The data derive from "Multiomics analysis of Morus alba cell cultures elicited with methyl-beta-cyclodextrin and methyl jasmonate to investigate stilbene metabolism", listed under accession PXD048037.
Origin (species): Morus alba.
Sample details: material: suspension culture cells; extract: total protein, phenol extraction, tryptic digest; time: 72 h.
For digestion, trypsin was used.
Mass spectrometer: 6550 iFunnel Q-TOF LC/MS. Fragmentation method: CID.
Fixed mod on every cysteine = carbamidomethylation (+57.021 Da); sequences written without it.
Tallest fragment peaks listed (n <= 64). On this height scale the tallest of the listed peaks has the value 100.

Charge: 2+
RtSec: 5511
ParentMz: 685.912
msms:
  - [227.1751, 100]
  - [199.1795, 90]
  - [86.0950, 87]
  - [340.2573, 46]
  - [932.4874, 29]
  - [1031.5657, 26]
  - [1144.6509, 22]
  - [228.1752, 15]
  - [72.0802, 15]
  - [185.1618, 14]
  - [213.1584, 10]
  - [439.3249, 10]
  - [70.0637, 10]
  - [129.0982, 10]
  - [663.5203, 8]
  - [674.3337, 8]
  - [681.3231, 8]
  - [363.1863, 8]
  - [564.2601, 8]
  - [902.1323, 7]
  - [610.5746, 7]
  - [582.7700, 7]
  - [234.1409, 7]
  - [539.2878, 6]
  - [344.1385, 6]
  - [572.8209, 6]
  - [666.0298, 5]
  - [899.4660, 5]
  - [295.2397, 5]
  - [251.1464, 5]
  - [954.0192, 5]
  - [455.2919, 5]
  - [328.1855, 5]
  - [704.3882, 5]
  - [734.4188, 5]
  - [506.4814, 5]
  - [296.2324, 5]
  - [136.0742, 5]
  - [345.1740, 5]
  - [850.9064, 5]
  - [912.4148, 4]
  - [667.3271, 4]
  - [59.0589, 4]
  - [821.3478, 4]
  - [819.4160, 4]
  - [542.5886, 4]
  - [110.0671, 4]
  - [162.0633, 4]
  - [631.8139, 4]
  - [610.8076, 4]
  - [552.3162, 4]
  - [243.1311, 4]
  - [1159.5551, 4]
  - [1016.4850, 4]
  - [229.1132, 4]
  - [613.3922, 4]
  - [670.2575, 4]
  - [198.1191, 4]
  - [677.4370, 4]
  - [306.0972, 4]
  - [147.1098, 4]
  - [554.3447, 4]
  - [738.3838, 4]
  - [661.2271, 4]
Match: LLLVDIDLLESK
Assignment confidence: very strong
Chemical formula: C63H111N13O20; Explained intensity: 67%; Backbone bonds with an ion: 8 of 11; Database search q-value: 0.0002; Order not shown by the fragments: D7-L9
Peak assignments: 72.0802 immonium V, 86.0950 immonium L/I, 147.1098 y1, 185.1618 int(LV-CO), 199.1795 a2, 213.1584 int(LV), 227.1751 b2, 234.1409 y2, 243.1311 int(LE), 328.1855 int(LVD), 340.2573 b3, 345.1740 y3-H2O, 363.1863 y3, 439.3249 b4, 554.3447 b5, 572.8209 y10++, 704.3882 y6, 932.4874 y8, 1031.5657 y9, 1144.6509 y10